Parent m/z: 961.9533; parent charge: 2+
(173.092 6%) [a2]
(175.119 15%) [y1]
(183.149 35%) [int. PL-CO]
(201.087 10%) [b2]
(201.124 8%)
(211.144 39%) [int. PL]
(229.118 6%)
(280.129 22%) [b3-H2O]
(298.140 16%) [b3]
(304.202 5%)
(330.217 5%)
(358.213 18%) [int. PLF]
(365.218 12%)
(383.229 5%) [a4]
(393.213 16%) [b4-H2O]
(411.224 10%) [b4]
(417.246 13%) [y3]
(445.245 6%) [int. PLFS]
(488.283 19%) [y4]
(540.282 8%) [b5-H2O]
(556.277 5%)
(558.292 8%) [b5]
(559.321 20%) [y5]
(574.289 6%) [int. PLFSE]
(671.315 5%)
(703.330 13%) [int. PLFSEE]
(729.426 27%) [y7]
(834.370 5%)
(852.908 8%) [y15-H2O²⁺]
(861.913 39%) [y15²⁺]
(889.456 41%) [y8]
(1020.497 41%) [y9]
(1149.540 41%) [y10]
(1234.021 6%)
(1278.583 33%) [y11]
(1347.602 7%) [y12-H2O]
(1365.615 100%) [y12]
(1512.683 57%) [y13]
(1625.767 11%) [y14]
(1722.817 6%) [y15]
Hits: {"EAPLFSEEMC(+57.02)GLAALER": "99%"}
Modifications: carbamidomethylation on C10 | Theoretical neutral mass: 1921.8914 Da | Explained intensity: 93% | From protein: Putative arsenical pump-driving ATPase (sll0086, Q55794) | Residues: 284-300 | Stretches of unproven order: E1-A2, G11-L12, L15-E16

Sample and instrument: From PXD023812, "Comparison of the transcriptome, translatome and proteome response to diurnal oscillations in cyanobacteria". Material from Synechocystis sp. PCC 6803 substr. GT-I was analysed. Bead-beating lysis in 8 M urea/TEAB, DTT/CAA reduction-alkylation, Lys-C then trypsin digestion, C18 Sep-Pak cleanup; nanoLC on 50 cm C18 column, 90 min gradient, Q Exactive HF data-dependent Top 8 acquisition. Experimental condition: strain: PCC 6803 substrain GT-I; material: cells; medium: BG-11; setting: turbidostat photobioreactor, artificial day-night light regime, 7% CO2. Digestion enzyme: trypsin. Spectra were acquired by HCD fragmentation; the instrument was Q Exactive HF.